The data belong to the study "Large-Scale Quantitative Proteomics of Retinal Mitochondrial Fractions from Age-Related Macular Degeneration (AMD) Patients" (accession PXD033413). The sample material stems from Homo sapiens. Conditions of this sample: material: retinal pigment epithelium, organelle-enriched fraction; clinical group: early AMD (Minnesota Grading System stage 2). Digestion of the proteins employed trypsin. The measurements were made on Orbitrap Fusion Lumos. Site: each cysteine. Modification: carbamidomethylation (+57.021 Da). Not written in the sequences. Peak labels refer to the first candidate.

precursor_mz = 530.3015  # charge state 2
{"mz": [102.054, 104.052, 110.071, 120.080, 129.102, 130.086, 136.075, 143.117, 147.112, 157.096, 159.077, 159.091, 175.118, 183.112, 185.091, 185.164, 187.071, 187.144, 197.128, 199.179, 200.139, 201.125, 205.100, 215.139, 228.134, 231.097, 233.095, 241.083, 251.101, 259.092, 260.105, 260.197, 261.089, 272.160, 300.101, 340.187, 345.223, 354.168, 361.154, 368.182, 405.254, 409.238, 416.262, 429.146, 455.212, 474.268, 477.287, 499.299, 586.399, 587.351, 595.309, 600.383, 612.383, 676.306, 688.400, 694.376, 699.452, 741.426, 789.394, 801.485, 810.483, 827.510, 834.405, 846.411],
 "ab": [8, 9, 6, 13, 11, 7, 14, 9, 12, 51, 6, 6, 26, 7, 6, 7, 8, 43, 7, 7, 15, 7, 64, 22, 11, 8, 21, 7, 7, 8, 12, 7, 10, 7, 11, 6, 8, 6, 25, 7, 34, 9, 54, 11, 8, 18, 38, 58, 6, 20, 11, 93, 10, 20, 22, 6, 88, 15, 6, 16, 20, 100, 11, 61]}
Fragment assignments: {"y8": 827.510, "y6": 600.383, "y7": 699.452, "a2": 205.100, "y4": 416.262, "y1": 175.118, "b3": 361.154, "b2": 233.095, "y8-NH3": 810.483, "imm. M": 104.052}
Best hit: TMQVALGLAR
Match confidence: 0.99
Calculated mass: 1058.5906 Da | Precursor mass error: -2.1 ppm | Bonds covered: 5 of 9 | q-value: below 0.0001 | Protein: Transforming growth factor-beta receptor-associated protein 1 (TGFBRAP1, Q8WUH2) | Residues: 783-792 | Protein's organism: Homo sapiens | Precursor neutral mass: 1058.588 Da
Likely interfering peptide: EELTLEGIR/2 at m/z 530.29, with b2 259.092, y3 345.223, y4 474.268, y5 587.351, y6 688.400, y7 801.485